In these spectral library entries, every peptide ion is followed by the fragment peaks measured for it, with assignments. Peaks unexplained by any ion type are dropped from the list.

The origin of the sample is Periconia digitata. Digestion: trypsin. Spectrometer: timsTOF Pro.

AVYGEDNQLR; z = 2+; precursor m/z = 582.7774
320.1560 ... 12 = internal VYG
350.1310 ... 22 = internal YGE
416.2570 ... 28 = y3
465.1580 ... 15 = internal YGED
489.2130 ... 26 = y8-17^2
530.2960 ... 102 = y4
547.2610 ... 51 = y9^2
645.3260 ... 117 = y5
774.3680 ... 228 = y6
813.3790 ... 50 = y7-18
831.3890 ... 719 = y7
977.4320 ... 41 = y8-17
994.4520 ... 999 = y8
Assignment confidence: firm, 99%

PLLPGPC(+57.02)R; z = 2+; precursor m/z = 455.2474
211.1400 ... 30 = b2
293.6380 ... 28 = y5^2
324.2230 ... 38 = b3
415.1710 ... 11 = y3-17
432.1980 ... 15 = y3
472.1890 ... 12 = y4-17
489.2180 ... 56 = y4
569.2440 ... 59 = y5-17
586.2700 ... 999 = y5
699.3550 ... 279 = y6
812.4380 ... 157 = y7
Assignment confidence: firm, 99%

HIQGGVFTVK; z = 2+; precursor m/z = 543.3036
223.1560 ... 70 = a2
246.1860 ... 12 = y2
251.1540 ... 20 = b2
361.2000 ... 21 = b3-18
411.7080 ... 15 = b8-18^2
420.7140 ... 46 = b8^2
493.2440 ... 16 = b5
494.2960 ... 24 = y4
592.3080 ... 205 = b6
707.4040 ... 97 = y7
711.3920 ... 29 = a7
722.3530 ... 13 = b7-17
739.3790 ... 92 = b7
817.4510 ... 28 = y8-18
818.4400 ... 87 = y8-17
822.4140 ... 111 = b8-18
835.4620 ... 308 = y8
840.4380 ... 122 = b8
921.4950 ... 26 = b9-18
939.5030 ... 52 = b9
948.5460 ... 167 = y9
1085.6000 ... 999 = precursor
Assignment confidence: firm, 99%

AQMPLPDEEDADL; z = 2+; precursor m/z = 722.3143
247.1270 ... 40 = y2
342.1790 ... 95 = internal MPL
423.2220 ... 27 = internal PLPD
541.2750 ... 376 = b5
562.2250 ... 26 = y5
806.2940 ... 30 = y7
865.3660 ... 69 = b8-17
882.3950 ... 86 = b8
885.3430 ... 39 = y8-18
903.3510 ... 999 = y8
1011.4420 ... 83 = b9
1095.4740 ... 46 = y10-18
1113.4871 ... 257 = y10
1126.4740 ... 49 = b10
1197.5040 ... 162 = b11
1295.5190 ... 30 = b12-17
Assignment confidence: firm, 99%

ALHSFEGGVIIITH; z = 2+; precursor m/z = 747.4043
257.1180 ... 14 = y2
322.1870 ... 22 = b3
409.2160 ... 15 = b4
556.2780 ... 12 = b5
562.8020 ... 12 = b11^2
809.4790 ... 18 = y8
898.4310 ... 23 = b9
938.5210 ... 34 = y9
1011.5210 ... 47 = b10
1085.6010 ... 19 = y10
1124.6021 ... 23 = b11
1172.6169 ... 47 = y11
1237.6840 ... 37 = b12
1291.6660 ... 28 = y12-18
1309.6840 ... 175 = y12
1338.7460 ... 25 = b13
1422.7490 ... 16 = y13
1493.8020 ... 999 = precursor
Assignment confidence: firm, 99%

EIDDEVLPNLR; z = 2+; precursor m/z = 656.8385
215.1350 ... 30 = a2
243.1300 ... 16 = b2
340.1480 ... 47 = b3-18
342.0900 ... 16 = internal DDE-18
358.1570 ... 16 = b3
360.1010 ... 54 = internal DDE
402.2390 ... 25 = y3
455.1740 ... 118 = b4-18
459.1670 ... 56 = internal DDEV
473.1860 ... 61 = b4
482.2670 ... 32 = y4-17
499.2940 ... 999 = y4
574.2280 ... 37 = a5
584.2140 ... 263 = b5-18
595.3530 ... 13 = y5-17
602.2260 ... 173 = b5
612.3780 ... 718 = y5
673.2990 ... 48 = a6
683.2840 ... 203 = b6-18
701.2930 ... 263 = b6
711.4450 ... 521 = y6
786.3860 ... 19 = a7
796.3700 ... 63 = b7-18
814.3780 ... 117 = b7
822.4780 ... 31 = y7-18
840.4890 ... 215 = y7
937.5050 ... 18 = y8-18
955.5150 ... 222 = y8
1052.5330 ... 32 = y9-18
1070.5430 ... 573 = y9
1183.6190 ... 25 = y10
1312.6639 ... 171 = precursor
Assignment confidence: firm, 99%